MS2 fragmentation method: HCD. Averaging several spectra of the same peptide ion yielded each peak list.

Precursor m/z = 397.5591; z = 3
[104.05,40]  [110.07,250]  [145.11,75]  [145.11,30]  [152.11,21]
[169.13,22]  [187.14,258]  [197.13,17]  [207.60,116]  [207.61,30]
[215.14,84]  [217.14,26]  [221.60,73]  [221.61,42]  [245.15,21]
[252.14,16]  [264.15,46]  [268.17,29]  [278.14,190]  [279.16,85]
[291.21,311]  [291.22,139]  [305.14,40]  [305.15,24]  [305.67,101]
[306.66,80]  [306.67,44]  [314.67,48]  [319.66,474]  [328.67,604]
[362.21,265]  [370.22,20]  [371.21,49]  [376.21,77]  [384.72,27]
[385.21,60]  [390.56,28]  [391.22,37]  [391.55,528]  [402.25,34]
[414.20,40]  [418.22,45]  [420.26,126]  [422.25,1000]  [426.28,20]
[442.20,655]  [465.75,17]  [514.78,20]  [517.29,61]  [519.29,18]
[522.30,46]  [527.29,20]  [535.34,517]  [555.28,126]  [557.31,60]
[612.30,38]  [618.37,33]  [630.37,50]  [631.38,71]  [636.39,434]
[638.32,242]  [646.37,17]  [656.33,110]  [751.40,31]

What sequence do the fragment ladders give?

A neutral mass of 1189.655 Da follows from the precursor at m/z 397.5591 with charge 3+.

Start at 19.018 (water plus a proton) and follow the y series from the C-terminus:
y1 291.21: +272.19 = K(+144.10)
y2 422.25: +131.04 = M
y3 535.34: +113.09 = L/I
y4 636.39: +101.05 = T
From the last y ion to the whole peptide (MH+): 554.27 = a stretch of undetermined residues

b ladder, read from the N-terminal end, beginning with a proton (1.007):
b(n) 305.14: +304.13 = tentatively C + G, after taking off the terminal +144.10, order unknown
b(n) 442.20: +137.06 = H
b(n) 555.28: +113.08 = L/I
b(n) 656.33: +101.05 = T
Remainder from the last b ion to MH+ minus water: 516.32 = a stretch of undetermined residues

These steps get as far as (304.13 Da)HLTLMK[+144.1021], leaving the gaps open. L is written for L/I.

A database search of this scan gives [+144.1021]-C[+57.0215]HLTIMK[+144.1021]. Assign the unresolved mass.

[+144.1021]-C[+57.0215] accounts for the 304.13 gap (calc. 304.133).
Peptide mass: 1189.656 Da (calculated).

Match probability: 99%
Peaks accounted for:
- y1 +K[+144.1021], 291.21
- y2 +M, 422.25
- y3 +I, 535.34
- y3^2+, 268.17
- y4 +T, 636.39
- b1 +[+144.1021]-C[+57.0215], 305.14
- b2 +H, 442.20
- b2^2+, 221.60
- b3 +L, 555.28
- b3^2+, 278.14
- b4 +T, 656.33
- b4^2+, 328.67
- b5^2+ +I, 385.21
- y4-H2O, 618.37
- b4-H2O, 638.32
- b4-H2O^2+, 319.66
- b5-H2O, 751.40
- b5-H2O^2+, 376.21
- a2, 414.20
- a3, 527.29
- precursor-H2O^3+, 391.55
- LT-CO internal, 187.14
- LT-H2O internal, 197.13
- LT internal, 215.14
- immonium M, 104.05
- immonium H, 110.07
- tag ion, 145.11